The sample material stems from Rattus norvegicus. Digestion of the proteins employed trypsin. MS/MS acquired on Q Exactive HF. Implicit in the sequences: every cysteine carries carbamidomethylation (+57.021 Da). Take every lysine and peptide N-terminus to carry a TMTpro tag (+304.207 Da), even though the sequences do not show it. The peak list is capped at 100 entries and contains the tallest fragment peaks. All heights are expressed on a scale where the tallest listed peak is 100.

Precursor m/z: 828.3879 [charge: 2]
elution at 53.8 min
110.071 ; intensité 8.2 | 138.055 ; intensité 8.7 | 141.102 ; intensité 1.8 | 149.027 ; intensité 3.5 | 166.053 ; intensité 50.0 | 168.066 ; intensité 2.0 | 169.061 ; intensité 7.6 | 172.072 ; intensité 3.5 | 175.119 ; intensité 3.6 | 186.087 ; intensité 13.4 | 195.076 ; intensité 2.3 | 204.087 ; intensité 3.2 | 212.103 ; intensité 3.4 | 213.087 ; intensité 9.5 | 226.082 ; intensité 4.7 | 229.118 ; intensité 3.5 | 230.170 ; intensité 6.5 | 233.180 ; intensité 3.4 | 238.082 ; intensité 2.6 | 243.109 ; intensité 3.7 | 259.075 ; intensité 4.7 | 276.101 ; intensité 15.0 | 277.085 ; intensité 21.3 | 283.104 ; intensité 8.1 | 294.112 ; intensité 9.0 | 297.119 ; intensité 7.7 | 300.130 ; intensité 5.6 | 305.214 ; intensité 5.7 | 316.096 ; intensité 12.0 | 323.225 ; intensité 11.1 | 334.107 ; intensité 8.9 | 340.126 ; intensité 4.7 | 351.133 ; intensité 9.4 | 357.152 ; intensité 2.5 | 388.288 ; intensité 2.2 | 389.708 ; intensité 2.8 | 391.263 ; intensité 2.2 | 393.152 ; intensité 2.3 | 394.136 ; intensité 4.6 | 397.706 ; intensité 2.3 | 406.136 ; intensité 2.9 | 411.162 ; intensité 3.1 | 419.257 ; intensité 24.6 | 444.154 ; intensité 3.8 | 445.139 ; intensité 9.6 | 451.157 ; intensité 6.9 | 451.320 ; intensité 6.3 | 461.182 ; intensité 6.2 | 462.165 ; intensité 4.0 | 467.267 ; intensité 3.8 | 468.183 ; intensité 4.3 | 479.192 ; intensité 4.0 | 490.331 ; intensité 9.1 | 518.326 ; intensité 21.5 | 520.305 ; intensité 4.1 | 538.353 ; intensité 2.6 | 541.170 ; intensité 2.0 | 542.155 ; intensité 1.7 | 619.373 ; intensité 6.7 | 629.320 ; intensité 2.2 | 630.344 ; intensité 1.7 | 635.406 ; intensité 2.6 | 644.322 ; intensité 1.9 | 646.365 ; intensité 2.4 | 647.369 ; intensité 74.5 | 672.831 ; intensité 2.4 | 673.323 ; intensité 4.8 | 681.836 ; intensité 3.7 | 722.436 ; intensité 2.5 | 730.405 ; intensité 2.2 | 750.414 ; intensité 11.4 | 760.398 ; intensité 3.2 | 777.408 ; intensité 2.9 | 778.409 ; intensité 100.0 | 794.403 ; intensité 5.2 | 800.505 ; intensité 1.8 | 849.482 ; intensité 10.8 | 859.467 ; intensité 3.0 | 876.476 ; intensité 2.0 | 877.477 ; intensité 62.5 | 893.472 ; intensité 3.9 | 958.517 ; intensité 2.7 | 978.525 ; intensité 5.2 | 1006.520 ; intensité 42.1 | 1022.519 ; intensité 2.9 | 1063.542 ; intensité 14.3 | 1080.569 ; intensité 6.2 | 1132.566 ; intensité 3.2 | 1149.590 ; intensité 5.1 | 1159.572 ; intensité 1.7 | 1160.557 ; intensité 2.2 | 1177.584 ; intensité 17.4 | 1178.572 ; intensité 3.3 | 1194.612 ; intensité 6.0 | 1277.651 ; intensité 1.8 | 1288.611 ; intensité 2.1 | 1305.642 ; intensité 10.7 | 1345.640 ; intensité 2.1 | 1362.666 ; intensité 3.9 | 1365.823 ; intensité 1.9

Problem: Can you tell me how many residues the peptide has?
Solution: It has 12 residues.

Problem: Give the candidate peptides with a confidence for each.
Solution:
#1 NVEMVEGNQGQM(ox) | firm, 99%

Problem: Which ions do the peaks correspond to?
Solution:
ion	m/z
y1+	166.053
y2+	294.112
y3+	351.133
y4+	479.192
b1+	419.257
b2+	518.326
b3+	647.369
b4+	778.409
b5+	877.477
b6+	1006.520
b7+	1063.542
b8+	1177.584
b9+	1305.642
b10+	1362.666
y2-H2O+	276.101
y2-NH3+	277.085
y3-NH3+	334.107
y4-H2O+	461.182
y4-NH3+	462.165
b3-NH3+	630.344
b4-H2O+	760.398
b5-H2O+	859.467
b8-H2O+	1159.572
b8-NH3+	1160.557
b9-NH3+	1288.611
b10-NH3+	1345.640
a1+	391.263
a2+	490.331
a3+	619.373
a4+	750.414
a5+	849.482
a6+	978.525
a8+	1149.590
a9+	1277.651
int(GN)	172.072
int(QG)	186.087
int(VE)	229.118
int(NQ)	243.109
int(GNQ)	300.130
int(GNQG)	357.152
whole tag	305.214

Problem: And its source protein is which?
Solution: Hexokinase-1 (Hk1, P05708), residues 692 to 703.

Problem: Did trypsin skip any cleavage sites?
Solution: There are none.

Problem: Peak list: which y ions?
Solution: y1, y2, y3 and y4.

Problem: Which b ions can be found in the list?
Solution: b1, b2, b3, b4, b5, b6, b7, b8, b9 and b10.